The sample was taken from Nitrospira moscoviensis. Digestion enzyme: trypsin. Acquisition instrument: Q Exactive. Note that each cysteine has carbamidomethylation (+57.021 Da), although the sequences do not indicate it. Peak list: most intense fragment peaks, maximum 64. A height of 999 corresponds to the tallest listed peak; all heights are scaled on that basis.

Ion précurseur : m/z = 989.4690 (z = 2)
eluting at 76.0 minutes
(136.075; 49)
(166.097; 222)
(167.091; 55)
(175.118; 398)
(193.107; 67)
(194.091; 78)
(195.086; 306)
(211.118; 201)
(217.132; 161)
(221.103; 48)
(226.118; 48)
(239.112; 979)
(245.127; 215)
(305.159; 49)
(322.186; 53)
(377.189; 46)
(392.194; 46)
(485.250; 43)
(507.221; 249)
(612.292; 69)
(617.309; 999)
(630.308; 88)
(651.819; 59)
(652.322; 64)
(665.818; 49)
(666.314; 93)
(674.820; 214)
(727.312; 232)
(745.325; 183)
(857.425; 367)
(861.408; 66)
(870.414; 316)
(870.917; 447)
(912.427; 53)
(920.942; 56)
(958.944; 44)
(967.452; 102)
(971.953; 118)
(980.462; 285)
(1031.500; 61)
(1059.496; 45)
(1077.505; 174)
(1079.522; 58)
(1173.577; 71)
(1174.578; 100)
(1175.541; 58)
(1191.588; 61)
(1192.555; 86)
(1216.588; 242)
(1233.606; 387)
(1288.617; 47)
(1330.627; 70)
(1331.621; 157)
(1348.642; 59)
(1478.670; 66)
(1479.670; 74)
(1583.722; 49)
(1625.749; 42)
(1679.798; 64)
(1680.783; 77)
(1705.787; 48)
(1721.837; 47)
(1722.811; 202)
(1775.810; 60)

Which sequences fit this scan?
#1 HTPFFN[Deamidated]GYRPQFYFR (confidence 0.99)

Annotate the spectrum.
136.075 (Imm-Y); 175.118 (y1); 211.118 (a2); 217.132 (int. PF-28); 221.103 (b2-18); 226.118 (int. PQ); 239.112 (b2); 245.127 (int. PF); 305.159 (y2-17); 322.186 (y2); 377.189 (int. GYR); 392.194 (int. PFF); 485.250 (y3); 507.221 (int. PFFN[Deamidated]); 612.292 (b5-18); 617.309 (y9^2); 630.308 (b5); 666.314 (y10-17^2); 674.820 (y10^2); 727.312 (b6-18); 745.325 (b6); 857.425 (y6); 870.414 (y13^2); 870.917 (y13^2+i); 912.427 (y14-17^2); 920.942 (y14^2); 980.462 (p-18^2); 1216.588 (y9-17); 1233.606 (y9); 1331.621 (y10-17); 1348.642 (y10); 1478.670 (y11-17); 1479.670 (y11-17+i); 1625.749 (y12-17); 1722.811 (y13-17)

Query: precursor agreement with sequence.
The m/z should be 989.4734 in theory, so the error is -4.4 ppm.

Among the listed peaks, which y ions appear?
y1, y2, y3, y6, y9, y10, y13 and y14.

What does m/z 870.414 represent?
At m/z 870.414: y13^2, corresponding to the last 13 residues (PFFNGYRPQFYFR), charge 2+.

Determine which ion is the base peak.
Ion: y9^2. m/z: 617.309. Corresponds to the last 9 residues (GYRPQFYFR), charge 2+.